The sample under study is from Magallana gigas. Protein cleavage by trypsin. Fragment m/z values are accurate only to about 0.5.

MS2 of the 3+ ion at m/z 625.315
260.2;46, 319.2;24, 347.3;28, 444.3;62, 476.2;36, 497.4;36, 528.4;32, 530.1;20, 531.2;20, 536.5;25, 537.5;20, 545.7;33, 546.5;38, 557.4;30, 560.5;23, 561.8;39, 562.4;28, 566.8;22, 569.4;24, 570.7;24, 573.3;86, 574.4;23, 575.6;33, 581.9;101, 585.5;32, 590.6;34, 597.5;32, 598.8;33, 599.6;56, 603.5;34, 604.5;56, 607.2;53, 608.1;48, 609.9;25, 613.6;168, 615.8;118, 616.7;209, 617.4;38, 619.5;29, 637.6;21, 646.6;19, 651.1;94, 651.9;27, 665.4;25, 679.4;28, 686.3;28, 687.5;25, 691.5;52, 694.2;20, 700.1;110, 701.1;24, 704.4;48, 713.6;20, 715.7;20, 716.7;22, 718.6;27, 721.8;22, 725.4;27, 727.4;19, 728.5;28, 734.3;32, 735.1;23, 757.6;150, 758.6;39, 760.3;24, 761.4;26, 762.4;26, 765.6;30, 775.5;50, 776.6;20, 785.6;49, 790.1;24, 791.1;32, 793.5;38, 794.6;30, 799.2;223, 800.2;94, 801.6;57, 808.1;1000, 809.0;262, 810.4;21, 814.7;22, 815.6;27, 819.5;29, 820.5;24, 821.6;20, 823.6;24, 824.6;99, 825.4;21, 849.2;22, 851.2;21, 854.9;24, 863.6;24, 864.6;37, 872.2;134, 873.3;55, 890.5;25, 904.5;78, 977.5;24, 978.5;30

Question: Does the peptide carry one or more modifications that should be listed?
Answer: No, none.

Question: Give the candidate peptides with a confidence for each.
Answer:
- MKTDFEETVKEELFK: 0.99

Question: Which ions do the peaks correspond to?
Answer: b(2) at 260.2, b(4) at 476.2, y(14)³⁺ at 581.9, y(5) at 665.4, y(11)²⁺ at 700.1, y(12)²⁺ at 757.6, y(6) at 793.5, y(13)-H2O²⁺ at 799.2, y(13)²⁺ at 808.1, y(14)²⁺ at 872.2

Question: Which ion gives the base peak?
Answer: The ion observed at m/z 808.1 is y(13)²⁺. It represents the last 13 residues (TDFEETVKEELFK), charge 2+.

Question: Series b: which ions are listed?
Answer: b2 and b4.